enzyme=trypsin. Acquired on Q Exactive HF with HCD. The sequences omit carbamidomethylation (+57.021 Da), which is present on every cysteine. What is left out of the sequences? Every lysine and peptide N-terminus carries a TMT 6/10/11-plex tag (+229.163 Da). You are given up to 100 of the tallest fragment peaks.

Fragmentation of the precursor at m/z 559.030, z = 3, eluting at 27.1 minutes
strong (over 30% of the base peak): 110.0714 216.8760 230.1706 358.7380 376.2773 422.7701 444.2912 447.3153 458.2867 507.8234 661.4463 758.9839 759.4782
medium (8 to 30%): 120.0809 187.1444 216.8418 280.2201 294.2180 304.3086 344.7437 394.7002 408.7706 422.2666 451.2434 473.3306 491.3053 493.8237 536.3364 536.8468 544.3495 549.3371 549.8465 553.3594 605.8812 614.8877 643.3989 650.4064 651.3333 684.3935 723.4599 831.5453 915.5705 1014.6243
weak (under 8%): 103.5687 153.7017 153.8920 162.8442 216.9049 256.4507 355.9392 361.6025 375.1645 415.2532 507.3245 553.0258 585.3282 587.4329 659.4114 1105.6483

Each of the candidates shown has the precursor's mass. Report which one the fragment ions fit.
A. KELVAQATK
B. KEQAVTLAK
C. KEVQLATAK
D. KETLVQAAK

B - KEQAVTLAK. Series b and y, matched ions: 5 for A, 14 for B, 7 for C and 7 for D.

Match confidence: near certain
Interpreted peaks:
  376.2773 y1 +K
  447.3153 y2 +A
  661.4463 y4 +TL
  831.5453 y6 +AV
  587.4329 b1 +K
  294.2180 b1 2+
  358.7380 b2 2+ +E
  422.7701 b3 2+ +Q
  915.5705 b4 +A
  458.2867 b4 2+
  1014.6243 b5 +V
  507.8234 b5 2+
  614.8877 b7 2+ +TL
  650.4064 b8 2+ +A
  549.3371 b6-H2O 2+
  605.8812 b7-H2O 2+
  553.0258 precursor-H2O 3+
  553.3594 precursor-NH3 3+
  230.1706 tag ion